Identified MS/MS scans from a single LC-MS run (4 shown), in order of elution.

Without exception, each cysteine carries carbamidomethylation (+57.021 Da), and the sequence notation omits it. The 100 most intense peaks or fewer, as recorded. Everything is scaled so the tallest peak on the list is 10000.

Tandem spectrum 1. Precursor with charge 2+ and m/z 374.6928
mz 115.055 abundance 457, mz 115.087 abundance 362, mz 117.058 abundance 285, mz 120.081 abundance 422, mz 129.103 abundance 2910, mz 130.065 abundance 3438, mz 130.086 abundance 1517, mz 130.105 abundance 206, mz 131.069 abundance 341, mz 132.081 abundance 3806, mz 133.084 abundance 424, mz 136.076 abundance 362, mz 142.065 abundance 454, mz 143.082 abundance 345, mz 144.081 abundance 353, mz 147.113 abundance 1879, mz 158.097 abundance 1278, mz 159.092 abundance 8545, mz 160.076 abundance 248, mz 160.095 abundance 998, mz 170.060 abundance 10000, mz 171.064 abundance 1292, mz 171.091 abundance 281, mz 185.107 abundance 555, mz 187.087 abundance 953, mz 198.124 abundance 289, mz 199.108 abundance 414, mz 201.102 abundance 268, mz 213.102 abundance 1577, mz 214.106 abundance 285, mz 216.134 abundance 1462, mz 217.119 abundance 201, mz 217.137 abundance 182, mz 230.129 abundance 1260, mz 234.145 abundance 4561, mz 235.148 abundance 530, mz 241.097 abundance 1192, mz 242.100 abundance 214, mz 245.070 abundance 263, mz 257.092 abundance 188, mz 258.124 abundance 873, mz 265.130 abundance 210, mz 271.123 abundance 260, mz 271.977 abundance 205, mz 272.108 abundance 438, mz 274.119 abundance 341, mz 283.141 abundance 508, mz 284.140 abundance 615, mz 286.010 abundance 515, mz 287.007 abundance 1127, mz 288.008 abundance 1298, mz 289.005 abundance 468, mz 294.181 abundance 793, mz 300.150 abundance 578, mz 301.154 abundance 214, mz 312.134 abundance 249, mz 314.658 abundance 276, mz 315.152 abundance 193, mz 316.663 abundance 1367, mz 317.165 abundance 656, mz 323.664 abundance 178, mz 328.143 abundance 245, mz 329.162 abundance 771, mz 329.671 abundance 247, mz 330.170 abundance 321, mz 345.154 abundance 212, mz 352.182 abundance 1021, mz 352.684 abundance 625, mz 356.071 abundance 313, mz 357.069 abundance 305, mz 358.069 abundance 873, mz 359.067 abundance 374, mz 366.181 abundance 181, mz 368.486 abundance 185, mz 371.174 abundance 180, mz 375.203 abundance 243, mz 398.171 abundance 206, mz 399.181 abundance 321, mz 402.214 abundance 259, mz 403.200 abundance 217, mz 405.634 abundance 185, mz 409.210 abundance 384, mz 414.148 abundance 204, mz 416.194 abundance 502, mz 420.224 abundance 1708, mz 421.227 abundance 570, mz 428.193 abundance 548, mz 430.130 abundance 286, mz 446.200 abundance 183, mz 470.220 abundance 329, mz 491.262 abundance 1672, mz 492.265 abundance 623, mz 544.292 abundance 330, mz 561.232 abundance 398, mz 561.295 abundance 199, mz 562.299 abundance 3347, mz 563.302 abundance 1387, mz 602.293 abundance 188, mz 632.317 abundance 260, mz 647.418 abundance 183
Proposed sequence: WAAWSK
P(correct): 99%
Interpreted peaks:
129.103,y1-H2O
130.086,y1-NH3
130.105,y1-H2O iso1
147.113,y1
159.092,imm. W
160.095,imm. W iso1
216.134,y2-H2O
217.119,y2-NH3
217.137,y2-H2O iso1
230.129,a2
234.145,y2
235.148,y2 iso1
258.124,b2
329.162,b3
345.154,internal-AWS
366.181,prec-NH3^2
402.214,y3-H2O
403.200,y3-NH3
416.194,internal-AAWS
420.224,y3
421.227,y3 iso1
491.262,y4
492.265,y4 iso1
544.292,y5-H2O
562.299,y5
563.302,y5 iso1

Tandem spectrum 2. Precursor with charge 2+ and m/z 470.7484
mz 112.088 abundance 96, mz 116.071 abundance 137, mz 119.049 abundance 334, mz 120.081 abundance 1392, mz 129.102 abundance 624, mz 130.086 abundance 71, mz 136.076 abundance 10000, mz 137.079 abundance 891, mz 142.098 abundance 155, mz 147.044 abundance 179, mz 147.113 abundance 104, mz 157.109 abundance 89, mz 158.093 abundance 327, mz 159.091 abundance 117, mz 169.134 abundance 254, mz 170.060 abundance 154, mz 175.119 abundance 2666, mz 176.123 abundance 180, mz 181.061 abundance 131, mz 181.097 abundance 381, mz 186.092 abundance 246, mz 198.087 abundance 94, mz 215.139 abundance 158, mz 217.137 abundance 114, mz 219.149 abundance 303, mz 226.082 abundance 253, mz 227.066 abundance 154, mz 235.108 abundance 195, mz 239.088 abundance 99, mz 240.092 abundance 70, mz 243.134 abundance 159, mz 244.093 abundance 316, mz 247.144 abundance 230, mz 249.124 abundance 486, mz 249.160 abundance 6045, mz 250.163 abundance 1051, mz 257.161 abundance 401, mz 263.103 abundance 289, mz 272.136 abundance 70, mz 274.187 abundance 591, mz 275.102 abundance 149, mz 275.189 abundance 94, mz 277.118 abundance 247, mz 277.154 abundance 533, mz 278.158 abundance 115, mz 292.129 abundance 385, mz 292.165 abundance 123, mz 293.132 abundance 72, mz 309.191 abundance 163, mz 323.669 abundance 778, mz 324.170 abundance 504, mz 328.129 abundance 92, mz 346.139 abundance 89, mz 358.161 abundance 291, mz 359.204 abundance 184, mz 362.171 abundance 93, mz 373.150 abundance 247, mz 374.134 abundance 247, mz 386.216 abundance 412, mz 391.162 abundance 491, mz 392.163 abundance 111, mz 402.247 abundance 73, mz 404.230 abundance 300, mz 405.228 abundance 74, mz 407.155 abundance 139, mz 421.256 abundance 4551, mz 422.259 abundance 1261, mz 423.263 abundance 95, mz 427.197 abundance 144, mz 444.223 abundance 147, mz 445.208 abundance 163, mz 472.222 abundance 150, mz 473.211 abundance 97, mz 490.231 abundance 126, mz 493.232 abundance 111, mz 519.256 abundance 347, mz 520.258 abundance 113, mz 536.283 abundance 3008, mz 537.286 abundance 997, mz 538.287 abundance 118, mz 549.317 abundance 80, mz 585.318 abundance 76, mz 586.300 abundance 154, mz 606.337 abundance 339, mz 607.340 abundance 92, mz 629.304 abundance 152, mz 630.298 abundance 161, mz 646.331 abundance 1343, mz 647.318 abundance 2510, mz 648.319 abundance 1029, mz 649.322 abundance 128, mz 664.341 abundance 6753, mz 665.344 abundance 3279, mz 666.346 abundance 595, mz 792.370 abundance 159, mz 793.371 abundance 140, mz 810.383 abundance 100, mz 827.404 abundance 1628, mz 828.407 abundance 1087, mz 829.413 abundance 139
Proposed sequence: LYQDFVR
P(correct): 99%
Interpreted peaks:
112.088,imm. R-NH3
120.081,imm. F
136.076,imm. Y
137.079,imm. Y iso1
157.109,y1-H2O
158.093,y1-NH3
175.119,y1
176.123,y1 iso1
219.149,internal-FV-CO
235.108,internal-DF-CO
244.093,internal-QD
247.144,internal-FV
249.160,a2
250.163,a2 iso1
257.161,y2-NH3
263.103,internal-DF
274.187,y2
275.189,y2 iso1
277.154,b2
278.158,b2 iso1
292.129,internal-YQ
293.132,internal-YQ iso1
323.669,y5-H2O^2
324.170,y5-H2O^2 iso1
362.171,internal-DFV
391.162,internal-QDF
392.163,internal-QDF iso1
404.230,y3-NH3
407.155,internal-YQD
421.256,y3
422.259,y3 iso1
423.263,y3 iso2
490.231,internal-QDFV
519.256,y4-NH3
520.258,y4-NH3 iso1
536.283,y4
537.286,y4 iso1
538.287,y4 iso2
646.331,y5-H2O
647.318,y5-NH3
648.319,y5-NH3 iso1
649.322,y5-NH3 iso2
664.341,y5
665.344,y5 iso1
666.346,y5 iso2
810.383,y6-NH3
827.404,y6
828.407,y6 iso1
829.413,y6 iso2

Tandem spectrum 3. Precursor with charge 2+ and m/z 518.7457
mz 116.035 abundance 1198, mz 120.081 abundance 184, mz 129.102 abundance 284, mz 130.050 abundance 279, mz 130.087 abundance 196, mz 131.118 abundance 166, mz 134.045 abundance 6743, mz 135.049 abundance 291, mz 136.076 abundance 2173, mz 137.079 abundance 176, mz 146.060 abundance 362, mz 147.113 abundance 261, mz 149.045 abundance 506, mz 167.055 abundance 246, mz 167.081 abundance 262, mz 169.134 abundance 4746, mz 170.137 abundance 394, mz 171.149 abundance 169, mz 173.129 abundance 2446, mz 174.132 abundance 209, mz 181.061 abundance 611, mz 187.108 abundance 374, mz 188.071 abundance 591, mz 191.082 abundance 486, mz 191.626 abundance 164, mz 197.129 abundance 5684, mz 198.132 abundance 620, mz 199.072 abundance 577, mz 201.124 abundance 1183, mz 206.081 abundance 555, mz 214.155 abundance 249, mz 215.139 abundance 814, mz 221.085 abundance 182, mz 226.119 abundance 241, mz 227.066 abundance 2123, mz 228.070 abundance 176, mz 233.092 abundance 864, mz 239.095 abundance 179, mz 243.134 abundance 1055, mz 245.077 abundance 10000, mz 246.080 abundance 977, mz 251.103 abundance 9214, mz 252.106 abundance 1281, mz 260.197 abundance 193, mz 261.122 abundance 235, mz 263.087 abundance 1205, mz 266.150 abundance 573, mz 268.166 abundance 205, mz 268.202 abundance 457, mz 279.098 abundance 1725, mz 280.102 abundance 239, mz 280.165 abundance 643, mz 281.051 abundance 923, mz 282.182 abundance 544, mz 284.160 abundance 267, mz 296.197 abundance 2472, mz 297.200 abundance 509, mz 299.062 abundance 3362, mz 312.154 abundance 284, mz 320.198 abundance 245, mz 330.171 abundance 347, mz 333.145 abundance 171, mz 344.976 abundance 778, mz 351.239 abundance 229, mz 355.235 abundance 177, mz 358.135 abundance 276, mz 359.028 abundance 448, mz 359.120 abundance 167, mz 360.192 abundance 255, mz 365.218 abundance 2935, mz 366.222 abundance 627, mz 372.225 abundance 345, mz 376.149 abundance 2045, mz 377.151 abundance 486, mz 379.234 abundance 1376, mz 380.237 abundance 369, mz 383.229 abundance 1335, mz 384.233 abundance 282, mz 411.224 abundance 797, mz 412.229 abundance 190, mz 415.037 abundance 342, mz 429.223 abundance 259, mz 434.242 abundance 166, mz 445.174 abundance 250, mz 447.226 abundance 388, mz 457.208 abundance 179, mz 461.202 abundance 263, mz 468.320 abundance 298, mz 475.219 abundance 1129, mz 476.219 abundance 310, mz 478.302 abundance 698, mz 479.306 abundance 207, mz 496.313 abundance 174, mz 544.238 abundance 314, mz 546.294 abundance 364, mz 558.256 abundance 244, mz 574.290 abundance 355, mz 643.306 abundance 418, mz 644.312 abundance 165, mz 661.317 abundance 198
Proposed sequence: N(deam)YPVVSIED
P(correct): 99%
Interpreted peaks:
116.035,y1-H2O
134.045,y1
135.049,y1 iso1
136.076,imm. Y
137.079,imm. Y iso1
169.134,internal-PV-CO
170.137,internal-PV-CO iso1
173.129,internal-SI-CO
174.132,internal-SI-CO iso1
187.108,internal-VS
197.129,internal-PV
198.132,internal-PV iso1
201.124,internal-SI
215.139,internal-IE-CO
243.134,internal-IE
245.077,y2-H2O
246.080,y2-H2O iso1
251.103,a2
252.106,a2 iso1
261.122,internal-YP
263.087,y2
279.098,b2
280.102,b2 iso1
296.197,internal-PVV
297.200,internal-PVV iso1
358.135,b3-H2O
359.120,b3-NH3
360.192,internal-YPV
376.149,b3
377.151,b3 iso1
383.229,internal-PVVS
384.233,internal-PVVS iso1
447.226,a4
457.208,b4-H2O
475.219,b4
476.219,b4 iso1
496.313,internal-PVVSI
546.294,a5
574.290,b5
643.306,b6-H2O
644.312,b6-H2O iso1
661.317,b6

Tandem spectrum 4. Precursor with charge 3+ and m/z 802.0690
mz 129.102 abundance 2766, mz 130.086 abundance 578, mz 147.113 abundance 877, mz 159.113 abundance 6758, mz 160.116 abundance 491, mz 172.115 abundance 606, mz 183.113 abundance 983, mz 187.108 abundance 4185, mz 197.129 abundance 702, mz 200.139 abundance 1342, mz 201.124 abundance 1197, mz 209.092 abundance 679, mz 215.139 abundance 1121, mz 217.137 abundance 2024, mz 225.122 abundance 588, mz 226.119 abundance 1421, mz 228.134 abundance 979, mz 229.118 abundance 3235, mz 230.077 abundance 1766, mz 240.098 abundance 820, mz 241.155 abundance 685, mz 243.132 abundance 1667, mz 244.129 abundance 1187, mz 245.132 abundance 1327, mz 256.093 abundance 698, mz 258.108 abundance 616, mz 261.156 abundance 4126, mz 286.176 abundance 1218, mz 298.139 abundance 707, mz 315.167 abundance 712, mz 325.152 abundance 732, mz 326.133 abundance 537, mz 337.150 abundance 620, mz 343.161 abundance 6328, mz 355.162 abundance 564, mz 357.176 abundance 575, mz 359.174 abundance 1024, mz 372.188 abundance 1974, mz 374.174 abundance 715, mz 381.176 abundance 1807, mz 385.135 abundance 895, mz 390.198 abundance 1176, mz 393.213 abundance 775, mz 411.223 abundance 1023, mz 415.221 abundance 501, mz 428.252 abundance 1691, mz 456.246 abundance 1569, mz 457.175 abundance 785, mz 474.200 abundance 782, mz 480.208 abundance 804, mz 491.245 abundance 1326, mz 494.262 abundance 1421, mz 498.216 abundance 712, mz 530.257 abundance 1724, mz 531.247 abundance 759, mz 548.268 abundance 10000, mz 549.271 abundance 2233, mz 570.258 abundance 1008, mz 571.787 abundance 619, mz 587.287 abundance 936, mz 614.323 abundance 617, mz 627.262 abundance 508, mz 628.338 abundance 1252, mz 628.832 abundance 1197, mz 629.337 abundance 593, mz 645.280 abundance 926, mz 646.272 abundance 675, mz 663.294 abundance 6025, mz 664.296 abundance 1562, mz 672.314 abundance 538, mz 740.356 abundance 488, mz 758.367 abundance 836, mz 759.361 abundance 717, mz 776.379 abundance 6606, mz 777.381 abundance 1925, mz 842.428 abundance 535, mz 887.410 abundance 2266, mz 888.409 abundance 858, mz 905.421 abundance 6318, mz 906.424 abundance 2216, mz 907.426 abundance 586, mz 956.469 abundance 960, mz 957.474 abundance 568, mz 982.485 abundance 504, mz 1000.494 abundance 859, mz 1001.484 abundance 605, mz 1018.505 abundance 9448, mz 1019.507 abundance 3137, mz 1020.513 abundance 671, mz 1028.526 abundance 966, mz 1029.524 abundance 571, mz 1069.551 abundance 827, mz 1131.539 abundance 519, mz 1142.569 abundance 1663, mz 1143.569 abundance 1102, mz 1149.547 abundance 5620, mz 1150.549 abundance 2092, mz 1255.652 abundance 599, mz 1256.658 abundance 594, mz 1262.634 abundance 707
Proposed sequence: SVVEQEKLDNLMLELDGTENK
P(correct): 99%
Interpreted peaks:
129.102,y1-H2O
130.086,y1-NH3
147.113,y1
159.113,a2
160.116,a2 iso1
187.108,b2
200.139,internal-NL-CO
201.124,internal-VE-CO
215.139,internal-LE-CO
217.137,internal-LM-CO
225.122,internal-LE-H2O
228.134,internal-NL
229.118,internal-VE
230.077,internal-DN
240.098,internal-EQ-H2O
243.132,internal-LE
244.129,y2-NH3
245.132,internal-LM
258.108,internal-EQ
261.156,y2
286.176,b3
343.161,internal-LDN
357.176,internal-VEQ
359.174,internal-NLM
372.188,y3-H2O
374.174,internal-MLE
390.198,y3
415.221,b4
456.246,internal-VVEQ
474.200,internal-DNLM
491.245,y4
530.257,y5-H2O
531.247,y5-NH3
548.268,y5
549.271,y5 iso1
571.787,b10^2
645.280,y6-H2O
646.272,y6-NH3
663.294,y6
664.296,y6 iso1
672.314,b6
758.367,y7-H2O
776.379,y7
777.381,y7 iso1
887.410,y8-H2O
888.409,y8-H2O iso1
905.421,y8
906.424,y8 iso1
907.426,y8 iso2
1000.494,y9-H2O
1001.484,y9-NH3
1018.505,y9
1019.507,y9 iso1
1020.513,y9 iso2
1028.526,b9
1029.524,b9 iso1
1131.539,y10-H2O
1142.569,b10
1143.569,b10 iso1
1149.547,y10
1150.549,y10 iso1
1255.652,b11
1256.658,b11 iso1
1262.634,y11

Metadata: Sample origin: Homo sapiens. The technique used to fragment the peptides was HCD.